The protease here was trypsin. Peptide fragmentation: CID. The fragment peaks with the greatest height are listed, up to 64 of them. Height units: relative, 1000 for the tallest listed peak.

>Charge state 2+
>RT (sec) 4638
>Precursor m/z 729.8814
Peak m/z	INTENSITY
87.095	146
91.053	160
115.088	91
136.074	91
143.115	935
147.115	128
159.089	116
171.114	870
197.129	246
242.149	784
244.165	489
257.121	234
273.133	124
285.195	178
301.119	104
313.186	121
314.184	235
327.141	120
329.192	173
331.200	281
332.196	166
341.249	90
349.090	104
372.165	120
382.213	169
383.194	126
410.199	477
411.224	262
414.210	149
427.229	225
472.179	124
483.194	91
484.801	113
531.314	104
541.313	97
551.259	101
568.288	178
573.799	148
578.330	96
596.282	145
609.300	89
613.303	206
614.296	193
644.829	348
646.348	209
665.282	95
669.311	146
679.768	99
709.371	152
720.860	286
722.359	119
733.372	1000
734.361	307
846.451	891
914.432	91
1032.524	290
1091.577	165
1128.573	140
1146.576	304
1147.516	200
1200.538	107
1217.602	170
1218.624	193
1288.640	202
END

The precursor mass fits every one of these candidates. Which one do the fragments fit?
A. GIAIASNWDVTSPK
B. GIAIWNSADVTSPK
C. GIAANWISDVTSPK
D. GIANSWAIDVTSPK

C; GIAANWISDVTSPK. Matches among the b and y ions: 12 for A, 13 for B, 20 for C and 12 for D.

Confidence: confident
Assigned peaks: 147.12: y1, 244.17: y2, 331.20: y3, 531.31: y5, 646.35: y6, 733.37: y7, 846.45: y8, 1032.52: y9, 1146.58: y10, 573.80: y10++, 1217.60: y11, 609.30: y11++, 1288.64: y12, 644.83: y12++, 171.11: b2, 242.15: b3, 313.19: b4, 427.23: b5, 613.30: b6, 1128.57: b11, 410.20: b5-NH3, 596.28: b6-NH3, 709.37: b7-NH3, 143.12: a2, 372.17: int. ANW, 414.21: int. NWI